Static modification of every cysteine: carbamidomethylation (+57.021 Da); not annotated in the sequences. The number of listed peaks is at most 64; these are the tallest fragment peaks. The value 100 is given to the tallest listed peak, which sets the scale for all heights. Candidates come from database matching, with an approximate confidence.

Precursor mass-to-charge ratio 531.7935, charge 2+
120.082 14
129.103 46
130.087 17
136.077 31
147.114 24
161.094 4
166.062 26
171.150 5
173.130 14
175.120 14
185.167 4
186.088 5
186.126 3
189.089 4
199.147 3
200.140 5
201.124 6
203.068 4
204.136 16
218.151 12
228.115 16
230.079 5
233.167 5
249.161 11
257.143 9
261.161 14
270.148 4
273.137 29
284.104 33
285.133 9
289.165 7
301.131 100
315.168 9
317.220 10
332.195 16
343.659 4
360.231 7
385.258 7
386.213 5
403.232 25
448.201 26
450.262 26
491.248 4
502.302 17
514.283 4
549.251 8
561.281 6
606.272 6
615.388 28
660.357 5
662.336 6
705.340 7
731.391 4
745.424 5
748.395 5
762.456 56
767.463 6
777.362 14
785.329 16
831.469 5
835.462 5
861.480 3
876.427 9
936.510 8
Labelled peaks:
147.114 → y1+
218.151 → y2+
332.195 → y3+
403.232 → y4+
502.302 → y5+
615.388 → y6+
762.456 → y7+
450.262 → y8++
301.131 → b2+
448.201 → b3+
561.281 → b4+
660.357 → b5+
731.391 → b6+
129.103 → y1-H2O+
130.087 → y1-NH3+
200.140 → y2-H2O+
201.124 → y2-NH3+
315.168 → y3-NH3+
745.424 → y7-NH3+
273.137 → a2+
186.088 → internal AN
233.167 → internal FL-CO
261.161 → internal FL
360.231 → internal FLV
120.082 → imm F
136.077 → imm Y
Best match: YHFLVANAK
Assignment confidence: 99%
Modifications: none
Intensity explained: 63%
Backbone bonds with an ion: 8 of 8
Residues whose order the peaks leave open: none

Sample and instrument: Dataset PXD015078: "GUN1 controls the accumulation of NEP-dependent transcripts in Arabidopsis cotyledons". Origin (species): Arabidopsis thaliana. Conditions of this sample: strain: Col-0; genotype: wild type; material: seedlings (cotyledons); treatment: lincomycin; time: 6 days after sowing; extract: soluble protein fraction. Proteins were subjected to digestion with trypsin. The measurements were made on Q Exactive.